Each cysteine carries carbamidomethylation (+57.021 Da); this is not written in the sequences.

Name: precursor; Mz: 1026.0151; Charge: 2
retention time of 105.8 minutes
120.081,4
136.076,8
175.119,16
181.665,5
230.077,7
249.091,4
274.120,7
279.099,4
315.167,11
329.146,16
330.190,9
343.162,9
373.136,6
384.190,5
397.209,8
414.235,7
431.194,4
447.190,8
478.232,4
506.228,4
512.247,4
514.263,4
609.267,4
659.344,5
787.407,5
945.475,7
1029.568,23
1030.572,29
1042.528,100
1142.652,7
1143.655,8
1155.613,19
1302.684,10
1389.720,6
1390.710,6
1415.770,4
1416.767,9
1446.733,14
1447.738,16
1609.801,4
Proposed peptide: VGGDLYGSFLPGTQQNLER
Certainty: 0.99
Chemical formula: C90H139N25O30
Theoretical neutral mass: 2050.0120 Da
Precursor mass error: +1.8 ppm
Intensity explained: 60%
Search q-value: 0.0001
Source protein: ESX-1 secretion-associated protein EspG1 (espG1, P96210)
Residues: 237-255
Taxon: Mycobacterium tuberculosis
Precursor neutral mass: 2050.016 Da
Fragment matches:
120.081,4 <imm F>
136.076,8 <imm Y>
175.119,16 <y(1)>
181.665,5 <?>
230.077,7 <int GGD>
249.091,4 <?>
274.120,7 <?>
279.099,4 <?>
315.167,11 <?>
329.146,16 <b(4)>
330.190,9 <?>
343.162,9 <int GGDL>
373.136,6 <?>
384.190,5 <int PGTQ>
397.209,8 <?>
414.235,7 <?>
431.194,4 <?>
447.190,8 <?>
478.232,4 <?>
506.228,4 <?>
512.247,4 <int PGTQQ>
514.263,4 <y(4)-NH3>
609.267,4 <?>
659.344,5 <y(5)>
787.407,5 <y(6)>
945.475,7 <y(8)>
1029.568,23 <?>
1030.572,29 <?>
1042.528,100 <y(9)>
1142.652,7 <?>
1143.655,8 <?>
1155.613,19 <y(10)>
1302.684,10 <y(11)>
1389.720,6 <y(12)>
1390.710,6 <?>
1415.770,4 <?>
1416.767,9 <?>
1446.733,14 <y(13)>
1447.738,16 <y(13) M+1>
1609.801,4 <y(14)>

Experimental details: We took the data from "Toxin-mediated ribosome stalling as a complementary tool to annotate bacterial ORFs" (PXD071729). Sample source (organism): Mycobacterium tuberculosis H37Rv. Protease for the digest: trypsin. These spectra were measured on Orbitrap Eclipse.